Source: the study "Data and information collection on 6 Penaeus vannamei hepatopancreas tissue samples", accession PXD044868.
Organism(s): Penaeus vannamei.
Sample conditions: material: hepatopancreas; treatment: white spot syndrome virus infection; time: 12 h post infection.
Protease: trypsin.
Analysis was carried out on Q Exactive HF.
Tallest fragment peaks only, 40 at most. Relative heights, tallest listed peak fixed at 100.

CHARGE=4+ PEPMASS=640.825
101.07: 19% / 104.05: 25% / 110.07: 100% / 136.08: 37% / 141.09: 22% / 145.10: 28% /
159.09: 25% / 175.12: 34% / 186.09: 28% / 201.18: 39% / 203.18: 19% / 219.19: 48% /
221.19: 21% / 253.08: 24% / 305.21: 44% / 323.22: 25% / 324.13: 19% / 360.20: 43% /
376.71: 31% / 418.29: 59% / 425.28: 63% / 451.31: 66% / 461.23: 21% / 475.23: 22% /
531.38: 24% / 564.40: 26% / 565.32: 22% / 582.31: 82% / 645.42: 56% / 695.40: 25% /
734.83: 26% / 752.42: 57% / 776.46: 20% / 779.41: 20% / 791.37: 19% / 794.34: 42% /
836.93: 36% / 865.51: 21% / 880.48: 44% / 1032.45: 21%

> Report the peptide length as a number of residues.
21 residues long.

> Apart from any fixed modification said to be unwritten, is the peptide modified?
Yes, an iTRAQ 8-plex tag on the N-terminus.

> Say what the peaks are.
imm H (110.07), b3 (582.31), b5 (752.42), b6 (880.48), y3 (360.20), y7 (794.34), imm Y (136.08), y1 (175.12), y13++ (734.83), b4 (695.40), y4 (475.23), y9 (1032.45), y14++ (791.37), internal GHE (324.13), imm Q (101.07)

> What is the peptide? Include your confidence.
1. (itraq8)-YGGIGQVIGHEITHGFDDQGR	0.99

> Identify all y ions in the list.
y1, y3, y4, y7, y9, y13 and y14.

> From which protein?
Endothelin-converting enzyme 1 (C7M84_021305, A0A3R7LPK0), residues 626 to 646.